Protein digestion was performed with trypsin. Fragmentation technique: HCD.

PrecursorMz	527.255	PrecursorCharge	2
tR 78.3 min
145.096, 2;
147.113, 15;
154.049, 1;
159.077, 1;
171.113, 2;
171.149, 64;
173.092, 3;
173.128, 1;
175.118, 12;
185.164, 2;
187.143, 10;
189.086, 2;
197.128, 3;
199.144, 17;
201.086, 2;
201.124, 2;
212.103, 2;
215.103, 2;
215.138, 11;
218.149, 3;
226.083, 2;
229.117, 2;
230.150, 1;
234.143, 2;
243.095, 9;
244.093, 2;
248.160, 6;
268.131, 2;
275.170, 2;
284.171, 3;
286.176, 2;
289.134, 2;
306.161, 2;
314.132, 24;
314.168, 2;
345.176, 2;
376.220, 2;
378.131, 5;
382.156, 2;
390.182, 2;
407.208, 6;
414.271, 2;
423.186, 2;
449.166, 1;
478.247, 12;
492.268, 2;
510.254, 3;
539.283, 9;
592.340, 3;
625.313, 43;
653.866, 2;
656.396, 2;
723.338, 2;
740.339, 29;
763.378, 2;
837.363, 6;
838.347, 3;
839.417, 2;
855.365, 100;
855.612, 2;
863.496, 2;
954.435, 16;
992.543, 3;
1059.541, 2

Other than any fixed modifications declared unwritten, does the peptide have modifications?
No, nothing to report.

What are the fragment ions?
145.096  int. AT-CO
171.149  a2
173.092  int. AT
175.118  y1
199.144  b2
215.103  int. VD
286.176  a3
289.134  y2-NH3
306.161  y2
314.168  b3
378.131  int. DDF
390.182  y3-NH3
407.208  y3
449.166  int. DDFA
478.247  y4
625.313  y5
740.339  y6
837.363  y7-H2O
838.347  y7-NH3
855.365  y7
954.435  y8

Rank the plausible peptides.
1) VVDDFATMR | firm